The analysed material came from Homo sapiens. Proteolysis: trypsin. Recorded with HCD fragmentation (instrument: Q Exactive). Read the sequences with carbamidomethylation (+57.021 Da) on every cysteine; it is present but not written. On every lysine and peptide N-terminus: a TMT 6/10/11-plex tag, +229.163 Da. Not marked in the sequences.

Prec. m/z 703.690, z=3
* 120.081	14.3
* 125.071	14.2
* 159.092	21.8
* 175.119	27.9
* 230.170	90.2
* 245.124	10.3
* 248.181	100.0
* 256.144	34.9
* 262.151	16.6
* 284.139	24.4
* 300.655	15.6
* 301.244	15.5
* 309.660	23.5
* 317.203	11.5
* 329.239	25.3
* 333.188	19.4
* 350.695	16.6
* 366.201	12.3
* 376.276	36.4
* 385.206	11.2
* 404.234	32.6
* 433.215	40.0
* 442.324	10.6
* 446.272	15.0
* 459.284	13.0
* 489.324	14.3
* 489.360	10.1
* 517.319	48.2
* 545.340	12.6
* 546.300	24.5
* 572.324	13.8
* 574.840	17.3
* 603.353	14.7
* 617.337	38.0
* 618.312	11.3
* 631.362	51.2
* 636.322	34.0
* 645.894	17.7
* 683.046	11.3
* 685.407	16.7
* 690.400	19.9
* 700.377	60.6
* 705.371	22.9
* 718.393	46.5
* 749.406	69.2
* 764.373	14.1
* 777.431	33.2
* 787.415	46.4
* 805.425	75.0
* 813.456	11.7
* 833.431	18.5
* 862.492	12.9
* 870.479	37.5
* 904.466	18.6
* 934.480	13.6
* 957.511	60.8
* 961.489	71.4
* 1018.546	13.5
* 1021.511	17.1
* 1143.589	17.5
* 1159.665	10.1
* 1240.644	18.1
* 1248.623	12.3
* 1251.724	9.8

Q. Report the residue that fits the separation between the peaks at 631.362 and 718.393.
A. The separation is 87.031, consistent with serine (S) at residue mass 87.032.

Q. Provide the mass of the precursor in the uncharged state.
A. By the relation M = (m/z − 1.00728) × 3, M is 2108.048 Da.

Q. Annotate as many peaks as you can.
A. 175.119 y1 +R | 262.151 y2 +S | 433.215 y4 +GN | 546.300 y5 +L | 617.337 y6 +A | 764.373 y7 +M(ox) | 934.480 y9 +GL | 1021.511 y10 +S | 317.203 b1 +S | 404.234 b2 +S | 517.319 b3 +L | 631.362 b4 +N | 718.393 b5 +S | 805.425 b6 +S | 245.124 y2-NH3 | 813.456 y8-CH4SO | 870.479 y9-CH4SO | 957.511 y10-CH4SO | 1143.589 y11-CH4SO | 1240.644 y12-CH4SO | 700.377 b5-H2O | 787.415 b6-H2O | 489.324 a3 | 690.400 a5 | 777.431 a6 | 159.092 immonium W | 230.170 tag ion

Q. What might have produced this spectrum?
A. SSLNSSPWSGLM(ox)ALGNSR (confidence 0.99)
Likely interfering peptide: GM(ox)TTLLSSLGAQCVIASR, charge 3, m/z 704.05; its peaks: 333.188 y3 | 446.272 y4 | 545.340 y5 | 636.322 b4 | 705.371 y6 | 749.406 b5 | 833.431 y7 | 862.492 b6 | 904.466 y8 | 961.489 y9